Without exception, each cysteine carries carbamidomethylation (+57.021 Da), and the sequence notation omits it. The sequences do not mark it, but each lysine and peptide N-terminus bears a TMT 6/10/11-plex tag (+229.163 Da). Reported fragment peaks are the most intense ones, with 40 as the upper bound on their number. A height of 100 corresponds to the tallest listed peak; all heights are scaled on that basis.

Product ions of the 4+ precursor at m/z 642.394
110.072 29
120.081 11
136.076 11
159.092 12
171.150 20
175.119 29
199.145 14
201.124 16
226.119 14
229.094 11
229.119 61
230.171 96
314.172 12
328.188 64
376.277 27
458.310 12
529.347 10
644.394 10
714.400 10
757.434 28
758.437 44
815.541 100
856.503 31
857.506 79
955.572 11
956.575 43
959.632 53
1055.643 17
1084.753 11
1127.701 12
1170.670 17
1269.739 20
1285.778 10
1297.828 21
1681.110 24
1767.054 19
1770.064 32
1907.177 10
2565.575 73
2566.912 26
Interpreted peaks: {"815.541": "b3", "230.171": "tag ion", "959.632": "y4", "376.277": "y1", "1297.828": "y7", "1269.739": "b7", "159.092": "imm. W"}
Possible peptides: {"KLDPGWNPQIPEKK": "highly likely, 90%"}
PTMs: only the fixed ones
Elemental formula: C108[13C]16H200N24[15N]4O29
Share of listed intensity explained: 29%
Backbone bonds with an ion: 4 of 13
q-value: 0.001
Species: Homo sapiens
Order not shown by the fragments: K1-D3, P4-N7, P8-I10, P11-K13

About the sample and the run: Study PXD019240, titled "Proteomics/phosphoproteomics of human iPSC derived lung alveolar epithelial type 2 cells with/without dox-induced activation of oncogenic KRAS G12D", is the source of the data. Origin (species): Homo sapiens. Experimental condition: strain: iPSC line with NKX2-1 GFP and SFTPC tdTomato reporters; material: iPSC-derived alveolar epithelial type 2 cells; genotype: doxycycline-inducible KRAS G12D in AAVS1; extract: whole proteome; tmt mix: doxycycline vs vehicle. The proteins had been digested by trypsin. Acquisition was done on Q Exactive HF-X. Fragments with a clear isotope pattern were recalculated as singly charged ions.